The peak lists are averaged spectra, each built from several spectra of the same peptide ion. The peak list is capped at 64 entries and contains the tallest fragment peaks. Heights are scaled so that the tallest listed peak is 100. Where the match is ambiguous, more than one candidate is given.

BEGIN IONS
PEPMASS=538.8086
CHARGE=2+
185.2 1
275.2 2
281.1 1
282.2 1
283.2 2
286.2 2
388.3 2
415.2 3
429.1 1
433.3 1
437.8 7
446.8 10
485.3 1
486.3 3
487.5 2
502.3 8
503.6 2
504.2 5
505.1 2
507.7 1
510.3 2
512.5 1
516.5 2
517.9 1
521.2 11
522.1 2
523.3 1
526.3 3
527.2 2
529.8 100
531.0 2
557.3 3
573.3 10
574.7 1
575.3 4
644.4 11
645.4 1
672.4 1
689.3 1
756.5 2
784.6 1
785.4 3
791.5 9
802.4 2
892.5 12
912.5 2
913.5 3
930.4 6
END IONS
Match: ALTFAANLQK
P(correct): 0.99
Alternative assignments: nothing close
Chemical formula: C49H81N13O14; Monoisotopic mass: 1075.6026 Da; Explained intensity: 82%; Bond coverage: 8 of 9; Source protein: Probable serine hydroxymethyltransferase, cytosolic (SPAC24C9.12c, O13972); Residues whose order the peaks leave open: A1-L2
Interpreted peaks: 275.2 (y_2) | 286.2 (b_3) | 388.3 (y_3) | 415.2 (b_4-H2O) | 437.8 (y_8-H2O(2+)) | 446.8 (y_8(2+)) | 486.3 (b_5-H2O) | 502.3 (y_4) | 504.2 (b_5) | 505.1 (b_5 M+1) | 529.8 (p-H2O(2+)) | 557.3 (b_6-H2O) | 573.3 (y_5) | 575.3 (b_6) | 644.4 (y_6) | 645.4 (y_6 M+1) | 785.4 (b_8-NH3) | 791.5 (y_7) | 802.4 (b_8) | 892.5 (y_8) | 912.5 (b_9-H2O) | 913.5 (b_9-NH3) | 930.4 (b_9)

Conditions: The biological material was derived from Schizosaccharomyces pombe. The technique used to fragment the peptides was CID. The fragment scans are low resolution (about ±0.5 m/z).